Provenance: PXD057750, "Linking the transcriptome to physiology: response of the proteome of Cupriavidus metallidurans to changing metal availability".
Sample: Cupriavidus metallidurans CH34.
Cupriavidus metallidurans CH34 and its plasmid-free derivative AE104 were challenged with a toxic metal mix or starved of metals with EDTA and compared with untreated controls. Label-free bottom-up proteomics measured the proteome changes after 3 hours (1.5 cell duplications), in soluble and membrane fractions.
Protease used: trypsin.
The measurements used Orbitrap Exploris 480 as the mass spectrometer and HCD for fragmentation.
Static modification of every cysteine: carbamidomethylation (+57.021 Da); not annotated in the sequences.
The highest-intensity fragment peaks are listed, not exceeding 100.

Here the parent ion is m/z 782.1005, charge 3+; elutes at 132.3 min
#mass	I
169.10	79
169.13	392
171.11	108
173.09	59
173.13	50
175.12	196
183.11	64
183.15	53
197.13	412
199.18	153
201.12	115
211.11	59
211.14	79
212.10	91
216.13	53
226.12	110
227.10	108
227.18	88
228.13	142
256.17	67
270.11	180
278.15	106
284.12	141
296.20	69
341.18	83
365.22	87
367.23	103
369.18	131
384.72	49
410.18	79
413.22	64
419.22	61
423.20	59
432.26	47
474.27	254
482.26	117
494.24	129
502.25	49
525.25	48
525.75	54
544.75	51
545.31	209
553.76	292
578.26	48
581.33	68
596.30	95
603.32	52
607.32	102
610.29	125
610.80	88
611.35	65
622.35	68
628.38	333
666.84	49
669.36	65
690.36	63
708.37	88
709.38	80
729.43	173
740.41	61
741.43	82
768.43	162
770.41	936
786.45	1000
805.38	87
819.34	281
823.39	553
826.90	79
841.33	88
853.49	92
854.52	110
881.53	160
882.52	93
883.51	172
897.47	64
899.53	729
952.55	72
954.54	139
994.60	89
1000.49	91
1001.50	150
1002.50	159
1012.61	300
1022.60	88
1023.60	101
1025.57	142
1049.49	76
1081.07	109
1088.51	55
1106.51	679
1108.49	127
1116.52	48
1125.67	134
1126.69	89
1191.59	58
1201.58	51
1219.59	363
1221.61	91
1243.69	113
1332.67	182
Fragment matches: 175.12 y1 +R, 432.26 y4 +SGL, 628.38 y6 +PV, 729.43 y7 +T, 365.22 y7^2, 786.45 y8 +G, 899.53 y9 +I, 1012.61 y10 +I, 171.11 b2 +AV, 423.20 b4 +DH, 212.10 b4^2, 494.24 b5 +A, 607.32 b6 +L, 708.37 b7 +T, 823.39 b8 +D, 1049.49 b10 +PE, 525.25 b10^2, 1106.51 b11 +G, 553.76 b11^2, 1219.59 b12 +L, 1332.67 b13 +L, 666.84 b13^2, 611.35 y6-NH3, 768.43 y8-H2O, 384.72 y8-H2O^2, 881.53 y9-H2O, 994.60 y10-H2O, 952.55 y19-H2O^2, 690.36 b7-H2O, 805.38 b8-H2O, 1088.51 b11-H2O, 544.75 b11-H2O^2, 1201.58 b12-H2O, 1191.59 a12, 169.13 internal-PV-CO, 197.13 internal-PV, 199.18 internal-LL-CO, 227.10 internal-PE, 227.18 internal-LL, 284.12 internal-PEG, 341.18 internal-PVSG, 525.75 b10^2 M+1
Assignment: AVDHALTDPEGLLIIGTPVSGLR
Reliability: 99%
Competing matches: none
Elemental formula: C104H174N28O33 | Monoisotopic mass: 2343.2798 Da | Intensity explained: 55% | Bond coverage: 16 of 22 | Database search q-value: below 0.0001 | Precursor neutral mass: 2343.280 Da | Order not shown by the fragments: A1-V2, D3-H4, P9-E10, P18-V19, S20-L22
Probably co-isolated: VQPGDVLVADMTDPNWEPVMK/3 at m/z 781.05, with 228.13 b2, 278.15 y2, 474.27 y4, 596.30 b6, 603.32 y5, 1000.49 y8